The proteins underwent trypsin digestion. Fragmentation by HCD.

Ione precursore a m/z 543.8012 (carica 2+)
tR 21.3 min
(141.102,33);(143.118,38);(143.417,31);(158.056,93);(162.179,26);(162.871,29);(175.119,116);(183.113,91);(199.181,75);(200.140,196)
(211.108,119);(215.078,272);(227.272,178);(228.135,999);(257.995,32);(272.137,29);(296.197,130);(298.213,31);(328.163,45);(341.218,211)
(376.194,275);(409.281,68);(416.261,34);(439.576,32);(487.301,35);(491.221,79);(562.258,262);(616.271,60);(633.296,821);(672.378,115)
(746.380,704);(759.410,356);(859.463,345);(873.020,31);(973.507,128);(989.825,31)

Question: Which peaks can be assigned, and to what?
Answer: 228.135 b2; 633.296 y6; 746.380 y7; 859.463 y8; 376.194 y3; 562.258 y5; 341.218 b3; 200.140 a2; 973.507 y9; 211.108 b2-NH3; 175.119 y1; 491.221 y4; 616.271 y6-NH3; 298.213 int(IIA); 272.137 y2-NH3

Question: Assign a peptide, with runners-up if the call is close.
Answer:
1. INIIAADSNR: secure